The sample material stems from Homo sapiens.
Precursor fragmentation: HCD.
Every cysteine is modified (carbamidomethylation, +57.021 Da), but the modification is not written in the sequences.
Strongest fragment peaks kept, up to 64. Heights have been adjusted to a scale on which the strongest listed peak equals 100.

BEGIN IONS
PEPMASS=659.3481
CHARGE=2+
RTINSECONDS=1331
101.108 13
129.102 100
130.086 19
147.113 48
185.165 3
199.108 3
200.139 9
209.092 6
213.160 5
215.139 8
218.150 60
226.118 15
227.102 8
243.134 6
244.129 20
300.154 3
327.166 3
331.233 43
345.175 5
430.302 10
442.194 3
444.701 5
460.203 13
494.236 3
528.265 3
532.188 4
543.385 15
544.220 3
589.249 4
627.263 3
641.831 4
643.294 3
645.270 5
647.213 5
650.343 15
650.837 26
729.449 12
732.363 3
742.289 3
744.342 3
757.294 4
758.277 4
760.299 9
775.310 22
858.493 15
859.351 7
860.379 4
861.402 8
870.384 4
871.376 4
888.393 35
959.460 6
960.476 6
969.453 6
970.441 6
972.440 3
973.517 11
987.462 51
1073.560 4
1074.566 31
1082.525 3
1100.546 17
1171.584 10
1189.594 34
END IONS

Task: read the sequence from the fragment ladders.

Converting the precursor at m/z 659.3481 (2+) to neutral mass gives 1316.682 Da.

In the y series, reading runs from the C-terminus and begins at water plus a proton (19.018):
y1 147.113: +128.095 = K
y2 218.150: +71.037 = A
y3 331.233: +113.083 = L/I
y4 430.302: +99.069 = V
y5 543.385: +113.083 = L/I
y ion 729.449: +186.064 = possibly W, or A + D, or E + G (order not shown)
y ion 858.493: +129.044 = E
y ion 973.517: +115.024 = D
y ion 1074.566: +101.049 = T
y ion 1189.594: +115.028 = D
What is left from the last y ion to MH+: 128.09 = K

Start at 1.007 (a proton) and follow the b series from the N-terminus:
b2 244.129: +243.122 = possibly D + K, or R + S (order not shown)
b3 345.175: +101.046 = T
b4 460.203: +115.028 = D
b5 589.249: +129.046 = E
b ion 775.310: +186.061 = possibly W, or A + D, or E + G (order not shown)
b ion 888.393: +113.083 = L/I
b ion 987.462: +99.069 = V
b ion 1100.546: +113.084 = L/I
b ion 1171.584: +71.038 = A
MH+ minus water minus the last b ion: 128.09 = K

The steps fix KDTDE<gap 186.061>LVLAK, where a mass stands for residues that they leave open. L = Leu or Ile.

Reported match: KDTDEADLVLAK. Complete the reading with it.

- AD: calculated 186.064, observed 186.061
The whole peptide comes to 1316.682 Da, against 1316.682 measured.

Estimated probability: 99%
Assignments: 129.10 [y1-H2O]; 218.15 [y2]; 987.46 [b9]; 147.11 [y1]; 331.23 [y3]; 888.39 [b8]; 1189.59 [y11]; 1074.57 [y10]; 650.84 [precursor-NH3²⁺]; 775.31 [b7]; 244.13 [b2]; 130.09 [y1-NH3]; 1100.55 [b10]; 858.49 [y8]; 226.12 [b2-H2O]; 543.39 [y5]; 650.34 [precursor-H2O²⁺]; 460.20 [b4]; 101.11 [a1]; 729.45 [y7]; 973.52 [y9]; 430.30 [y4]; 1171.58 [b11]; 200.14 [y2-H2O]; 227.10 [b2-NH3]; 969.45 [b9-H2O]; 970.44 [b9-NH3]; 959.46 [a9]; 444.70 [b8²⁺]; 345.18 [b3]; 213.16 [int. LV]; 757.29 [b7-H2O]; 589.25 [b5]; 870.38 [b8-H2O]; 758.28 [b7-NH3]; 494.24 [b9²⁺]; 300.15 [int. ADL]; 442.19 [b4-H2O]; 327.17 [b3-H2O]; 1082.53 [b10-H2O]; 185.17 [int. LV-CO]